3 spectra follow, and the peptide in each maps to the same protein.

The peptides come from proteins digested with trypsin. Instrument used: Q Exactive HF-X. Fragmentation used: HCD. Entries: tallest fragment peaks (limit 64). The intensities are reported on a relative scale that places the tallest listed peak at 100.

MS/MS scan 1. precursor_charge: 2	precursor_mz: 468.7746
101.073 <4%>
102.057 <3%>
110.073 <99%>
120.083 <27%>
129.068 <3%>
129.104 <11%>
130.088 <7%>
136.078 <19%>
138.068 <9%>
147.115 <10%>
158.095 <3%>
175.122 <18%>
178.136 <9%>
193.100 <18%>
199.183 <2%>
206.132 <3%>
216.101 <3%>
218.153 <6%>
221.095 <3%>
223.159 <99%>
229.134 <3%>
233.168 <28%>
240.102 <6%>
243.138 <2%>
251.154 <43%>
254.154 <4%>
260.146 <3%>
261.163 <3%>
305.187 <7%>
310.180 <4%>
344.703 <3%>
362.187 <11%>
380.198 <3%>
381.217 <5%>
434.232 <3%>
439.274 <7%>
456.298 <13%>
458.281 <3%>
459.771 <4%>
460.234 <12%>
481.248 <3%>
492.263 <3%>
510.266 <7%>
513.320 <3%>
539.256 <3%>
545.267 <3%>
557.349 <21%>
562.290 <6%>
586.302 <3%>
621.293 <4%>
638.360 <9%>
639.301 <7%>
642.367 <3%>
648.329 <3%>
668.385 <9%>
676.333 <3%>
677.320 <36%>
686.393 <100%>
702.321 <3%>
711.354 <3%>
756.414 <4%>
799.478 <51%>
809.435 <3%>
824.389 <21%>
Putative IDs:
1) HIETPLAR - 0.99
Fragment annotation: y1 = 175.122, y4 = 456.298, y5 = 557.349, y6 = 686.393, y7 = 799.478, b2 = 251.154, b3 = 380.198, b4 = 481.248, y1-NH3 = 158.095, y2-NH3 = 229.134, y4-NH3 = 439.274, y6-H2O = 668.385, b3-H2O = 362.187, a2 = 223.159, prec-H2O++ = 459.771, internal IE = 243.138, immonium E = 102.057, immonium H = 110.073

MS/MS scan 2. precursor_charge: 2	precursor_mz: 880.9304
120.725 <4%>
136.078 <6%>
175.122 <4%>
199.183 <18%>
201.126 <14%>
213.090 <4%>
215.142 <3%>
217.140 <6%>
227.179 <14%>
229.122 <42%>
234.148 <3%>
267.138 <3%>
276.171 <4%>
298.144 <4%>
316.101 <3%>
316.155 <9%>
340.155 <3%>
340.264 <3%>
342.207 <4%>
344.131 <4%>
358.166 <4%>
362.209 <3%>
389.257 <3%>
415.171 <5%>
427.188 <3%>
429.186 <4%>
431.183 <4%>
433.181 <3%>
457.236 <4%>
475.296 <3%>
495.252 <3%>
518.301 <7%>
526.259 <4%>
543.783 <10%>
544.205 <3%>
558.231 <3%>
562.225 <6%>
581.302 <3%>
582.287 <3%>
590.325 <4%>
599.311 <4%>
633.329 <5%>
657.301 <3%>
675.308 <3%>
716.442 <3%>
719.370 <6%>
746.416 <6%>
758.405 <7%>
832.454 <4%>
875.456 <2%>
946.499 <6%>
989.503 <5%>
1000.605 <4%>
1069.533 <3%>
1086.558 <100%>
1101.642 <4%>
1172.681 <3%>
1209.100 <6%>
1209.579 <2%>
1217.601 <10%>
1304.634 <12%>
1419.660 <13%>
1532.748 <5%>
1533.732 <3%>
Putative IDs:
1) VEIDSMPNELDEITR - 0.90
Fragment annotation: y1 = 175.122, y2 = 276.171, y3 = 389.257, y4 = 518.301, y5 = 633.329, y6 = 746.416, y7 = 875.456, y8 = 989.503, y8++ = 495.252, y9 = 1086.558, y9++ = 543.783, y10 = 1217.601, y11 = 1304.634, y12 = 1419.660, y13 = 1532.748, b2 = 229.122, b3 = 342.207, b4 = 457.236, b6 = 675.308, y9-NH3 = 1069.533, b5-H2O = 526.259, b6-H2O = 657.301, a2 = 201.126, internal IT = 215.142, internal IDS-H2O = 298.144, internal IDS = 316.155, internal EID-H2O = 340.155, internal EID = 358.166
Probably co-isolated: IILATTEHTLDSC(+57.02)ELNLEDIQSK (3+, m/z 881.79): b2 = 227.179, y2 = 234.148, b3 = 340.264, y3 = 362.209, y4 = 475.296, y5 = 590.325, y6 = 719.370, y7 = 832.454, y8 = 946.499

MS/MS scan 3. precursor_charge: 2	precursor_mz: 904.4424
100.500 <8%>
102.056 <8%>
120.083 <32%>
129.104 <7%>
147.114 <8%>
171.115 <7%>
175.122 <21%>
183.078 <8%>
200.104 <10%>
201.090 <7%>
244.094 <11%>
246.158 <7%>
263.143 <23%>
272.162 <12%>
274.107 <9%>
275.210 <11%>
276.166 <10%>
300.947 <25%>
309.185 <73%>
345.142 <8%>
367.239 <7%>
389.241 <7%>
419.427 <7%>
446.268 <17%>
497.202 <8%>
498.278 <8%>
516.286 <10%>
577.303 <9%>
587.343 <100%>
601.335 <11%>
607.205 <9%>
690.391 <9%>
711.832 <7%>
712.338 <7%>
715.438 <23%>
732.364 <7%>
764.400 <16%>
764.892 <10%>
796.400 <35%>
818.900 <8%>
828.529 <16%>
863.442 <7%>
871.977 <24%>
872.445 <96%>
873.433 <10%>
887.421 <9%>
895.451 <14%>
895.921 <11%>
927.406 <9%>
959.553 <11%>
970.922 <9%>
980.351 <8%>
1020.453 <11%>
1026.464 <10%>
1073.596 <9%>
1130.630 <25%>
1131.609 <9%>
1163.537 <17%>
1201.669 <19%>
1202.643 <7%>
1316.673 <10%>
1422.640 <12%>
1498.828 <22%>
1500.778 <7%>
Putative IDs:
1) TDGAM(+15.99)DAGNMLKPMLAR - 0.99
Fragment annotation: y1 = 175.122, y2 = 246.158, y5 = 587.343, y6 = 715.438, y7 = 828.529, y8 = 959.553, y9 = 1073.596, y10 = 1130.630, y11 = 1201.669, y11++ = 601.335, y12 = 1316.673, y13++ = 732.364, y15++ = 796.400, b3 = 274.107, b4 = 345.142, b6 = 607.205, b10 = 980.351, y15-CH4SO++ = 764.400, prec-NH3++ = 895.921, internal DGA = 244.094

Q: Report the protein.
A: Chaperone protein ClpB (clpB, A0A2X0QM83, Brochothrix thermosphacta).

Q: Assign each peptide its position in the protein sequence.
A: TDGAMDAGNMLKPMLAR (288-304), VEIDSMPNELDEITR (402-416), HIETPLAR (827-834).

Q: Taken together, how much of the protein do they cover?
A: 40 out of 862 residues (5%).